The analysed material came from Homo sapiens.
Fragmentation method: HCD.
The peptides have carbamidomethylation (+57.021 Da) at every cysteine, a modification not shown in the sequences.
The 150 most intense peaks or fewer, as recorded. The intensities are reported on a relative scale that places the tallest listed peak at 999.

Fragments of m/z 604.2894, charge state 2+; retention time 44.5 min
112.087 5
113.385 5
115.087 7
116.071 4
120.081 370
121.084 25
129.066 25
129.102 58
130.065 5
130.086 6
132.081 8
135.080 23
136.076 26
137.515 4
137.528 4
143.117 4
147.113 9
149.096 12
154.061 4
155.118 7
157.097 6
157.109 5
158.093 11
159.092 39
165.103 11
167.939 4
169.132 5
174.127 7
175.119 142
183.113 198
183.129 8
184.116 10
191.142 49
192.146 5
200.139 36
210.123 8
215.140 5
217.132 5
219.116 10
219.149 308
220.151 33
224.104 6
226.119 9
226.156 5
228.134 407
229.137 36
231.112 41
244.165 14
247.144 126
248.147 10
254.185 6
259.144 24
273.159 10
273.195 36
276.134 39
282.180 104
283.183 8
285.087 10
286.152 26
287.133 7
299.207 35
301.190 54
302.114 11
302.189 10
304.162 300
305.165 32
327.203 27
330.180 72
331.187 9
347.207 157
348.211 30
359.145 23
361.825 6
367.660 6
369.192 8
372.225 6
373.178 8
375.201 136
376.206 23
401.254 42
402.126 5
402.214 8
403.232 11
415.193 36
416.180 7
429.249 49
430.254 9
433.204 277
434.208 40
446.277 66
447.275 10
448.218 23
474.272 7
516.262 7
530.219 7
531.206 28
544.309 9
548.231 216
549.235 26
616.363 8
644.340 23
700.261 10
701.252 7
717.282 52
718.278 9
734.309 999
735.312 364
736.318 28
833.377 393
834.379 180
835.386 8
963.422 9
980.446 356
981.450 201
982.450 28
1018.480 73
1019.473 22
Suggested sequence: AGVFVWDEER
Estimated probability: 0.99
Next best: none in contention
Mods: none; Elemental formula: C55H78N14O17; Matched intensity: 81%; Bond coverage: 8 of 9; Protein match: StAR-related lipid transfer protein 7, mitochondrial (STARD7, Q9NQZ5); Protein positions: 80-89; Protein's organism: Homo sapiens; Precursor neutral mass: 1206.564 Da; Order taken from the database: A1-G2
Matched peaks: [(112.087, "Imm-R-NH3"), (120.081, "Imm-F"), (121.084, "Imm-F isotope"), (129.066, "b_2"), (129.102, "internal GV-CO"), (157.097, "internal GV"), (157.109, "y_1-H2O"), (158.093, "y_1-NH3"), (159.092, "Imm-W"), (175.119, "y_1"), (200.139, "a_3"), (210.123, "b_3-H2O"), (219.149, "internal VF-CO"), (220.151, "internal VF-CO isotope"), (228.134, "b_3"), (229.137, "b_3 isotope"), (247.144, "internal VF"), (248.147, "internal VF isotope"), (286.152, "y_2-H2O"), (287.133, "y_2-NH3"), (302.114, "internal WD"), (304.162, "y_2"), (305.165, "y_2 isotope"), (347.207, "a_4"), (348.211, "a_4 isotope"), (359.145, "y_5-NH3++"), (367.660, "y_5++"), (375.201, "b_4"), (376.206, "b_4 isotope"), (403.232, "internal GVFV"), (415.193, "y_3-H2O"), (416.180, "y_3-NH3"), (433.204, "y_3"), (434.208, "y_3 isotope"), (446.277, "a_5"), (474.272, "b_5"), (530.219, "y_4-H2O"), (531.206, "y_4-NH3"), (548.231, "y_4"), (549.235, "y_4 isotope"), (717.282, "y_5-NH3"), (734.309, "y_5"), (735.312, "y_5 isotope"), (736.318, "y_5 2nd isotope"), (833.377, "y_6"), (834.379, "y_6 isotope"), (835.386, "y_6 2nd isotope"), (963.422, "y_7-NH3"), (980.446, "y_7"), (981.450, "y_7 isotope"), (982.450, "y_7 2nd isotope")]